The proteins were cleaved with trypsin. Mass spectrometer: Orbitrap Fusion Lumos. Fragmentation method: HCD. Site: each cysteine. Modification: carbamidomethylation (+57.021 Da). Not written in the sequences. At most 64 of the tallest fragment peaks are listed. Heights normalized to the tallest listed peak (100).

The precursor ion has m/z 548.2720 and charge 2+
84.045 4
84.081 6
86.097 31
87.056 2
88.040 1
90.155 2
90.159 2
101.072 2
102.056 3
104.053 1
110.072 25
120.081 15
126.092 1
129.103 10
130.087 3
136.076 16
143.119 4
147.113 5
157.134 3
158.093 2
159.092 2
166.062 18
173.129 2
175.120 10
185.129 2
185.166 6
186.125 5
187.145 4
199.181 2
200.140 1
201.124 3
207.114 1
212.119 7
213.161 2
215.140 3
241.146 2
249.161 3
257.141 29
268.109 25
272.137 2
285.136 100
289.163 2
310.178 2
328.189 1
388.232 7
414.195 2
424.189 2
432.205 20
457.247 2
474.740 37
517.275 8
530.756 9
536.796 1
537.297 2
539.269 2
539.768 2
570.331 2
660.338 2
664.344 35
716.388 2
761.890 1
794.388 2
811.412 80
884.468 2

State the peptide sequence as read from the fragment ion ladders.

A precursor at m/z 548.2720 with charge 2+ means a neutral mass of 1094.529 Da.

y ladder, starting at 19.018 for water plus a proton, read from the C-terminus:
y1 175.120: +156.102 = R
y2 289.163: +114.043 = N
y3 388.232: +99.069 = V
y4 517.275: +129.043 = E
y5 664.344: +147.069 = F
y6 811.412: +147.068 = F
From the end of the y ladder to the whole peptide (MH+): 284.12 = a gap that could be F + H

b series read N-terminus first; origin at a proton (1.007):
b2 285.136: +284.129 = a gap that could be F + H
b3 432.205: +147.069 = F

Together the steps give [284.129 Da]FFEVNR, with each open stretch written as its mass.

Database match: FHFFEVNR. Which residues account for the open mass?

284.129 = FH (calculated 284.127)
Calculated mass 1094.530 Da; observed 1094.529 Da.

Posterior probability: 99%
Ion assignments: immonium E-H2O = 84.045; immonium N = 87.056; immonium E = 102.056; immonium H = 110.072; immonium F = 120.081; y1-NH3 = 158.093; y1 = 175.120; a2 = 257.141; y2-NH3 = 272.137; b2 = 285.136; y2 = 289.163; y3 = 388.232; b3-H2O = 414.195; int. FFE = 424.189; b3 = 432.205; y7++ = 474.740; y4 = 517.275; parent-H2O++ = 539.269; parent-H2O++ M+1 = 539.768; y5 = 664.344; y6-NH3 = 794.388; y6 = 811.412